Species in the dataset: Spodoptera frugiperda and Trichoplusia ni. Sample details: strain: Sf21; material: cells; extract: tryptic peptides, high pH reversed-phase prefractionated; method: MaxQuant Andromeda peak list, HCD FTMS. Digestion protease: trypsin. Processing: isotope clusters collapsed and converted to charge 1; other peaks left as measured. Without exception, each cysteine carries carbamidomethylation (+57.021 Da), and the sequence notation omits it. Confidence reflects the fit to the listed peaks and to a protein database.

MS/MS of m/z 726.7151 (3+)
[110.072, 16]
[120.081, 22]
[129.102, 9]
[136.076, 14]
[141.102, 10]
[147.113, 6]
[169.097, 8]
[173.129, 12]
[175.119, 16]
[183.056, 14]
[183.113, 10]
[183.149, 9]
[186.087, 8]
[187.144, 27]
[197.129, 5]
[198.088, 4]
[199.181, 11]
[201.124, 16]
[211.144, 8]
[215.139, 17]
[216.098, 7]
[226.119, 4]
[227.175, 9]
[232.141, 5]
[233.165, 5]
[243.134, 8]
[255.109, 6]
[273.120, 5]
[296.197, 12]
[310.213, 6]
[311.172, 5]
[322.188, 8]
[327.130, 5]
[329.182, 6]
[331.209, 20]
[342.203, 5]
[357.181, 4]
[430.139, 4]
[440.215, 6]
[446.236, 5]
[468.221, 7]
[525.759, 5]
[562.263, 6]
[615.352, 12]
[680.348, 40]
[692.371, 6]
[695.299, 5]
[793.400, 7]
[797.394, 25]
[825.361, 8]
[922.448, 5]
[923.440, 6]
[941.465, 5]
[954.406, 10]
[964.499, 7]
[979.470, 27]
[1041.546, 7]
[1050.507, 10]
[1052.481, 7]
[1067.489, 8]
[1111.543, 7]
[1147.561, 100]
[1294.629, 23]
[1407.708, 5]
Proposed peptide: VTLENTILFPAGGGQPHDVGR
Est. probability: 0.99
Modified residues: none; Calculated monoisotopic mass: 2177.1229 Da; Error: +0.3 ppm; Precursor neutral mass: 2177.123 Da; Stretches of unproven order: V1-T2, L3-I7, G13-Q15, P16-H17
Peak assignments:
[110.072, 16] [imm(H)]
[120.081, 22] [imm(F)]
[129.102, 9] [unknown]
[136.076, 14] [unknown]
[141.102, 10] [PA-CO internal]
[147.113, 6] [unknown]
[169.097, 8] [PA internal]
[173.129, 12] [a2]
[175.119, 16] [y1]
[183.056, 14] [unknown]
[183.113, 10] [b2-H2O]
[183.149, 9] [unknown]
[186.087, 8] [GQ internal]
[187.144, 27] [TL-CO internal]
[197.129, 5] [TL-H2O internal]
[198.088, 4] [NT-H2O internal]
[199.181, 11] [IL-CO internal]
[201.124, 16] [b2]
[211.144, 8] [unknown]
[215.139, 17] [TL internal]
[216.098, 7] [NT internal]
[226.119, 4] [QP internal]
[227.175, 9] [IL internal]
[232.141, 5] [y2]
[233.165, 5] [unknown]
[243.134, 8] [LE internal]
[255.109, 6] [unknown]
[273.120, 5] [unknown]
[296.197, 12] [b3-H2O]
[310.213, 6] [unknown]
[311.172, 5] [NTI-H2O internal]
[322.188, 8] [unknown]
[327.130, 5] [unknown]
[329.182, 6] [NTI internal]
[331.209, 20] [y3]
[342.203, 5] [unknown]
[357.181, 4] [unknown]
[430.139, 4] [unknown]
[440.215, 6] [unknown]
[446.236, 5] [y4]
[468.221, 7] [PAGGGQ internal]
[525.759, 5] [y11++]
[562.263, 6] [unknown]
[615.352, 12] [unknown]
[680.348, 40] [y6]
[692.371, 6] [unknown]
[695.299, 5] [unknown]
[793.400, 7] [unknown]
[797.394, 25] [unknown]
[825.361, 8] [unknown]
[922.448, 5] [y9]
[923.440, 6] [unknown]
[941.465, 5] [unknown]
[954.406, 10] [unknown]
[964.499, 7] [unknown]
[979.470, 27] [y10]
[1041.546, 7] [unknown]
[1050.507, 10] [y11]
[1052.481, 7] [unknown]
[1067.489, 8] [unknown]
[1111.543, 7] [unknown]
[1147.561, 100] [y12]
[1294.629, 23] [y13]
[1407.708, 5] [y14]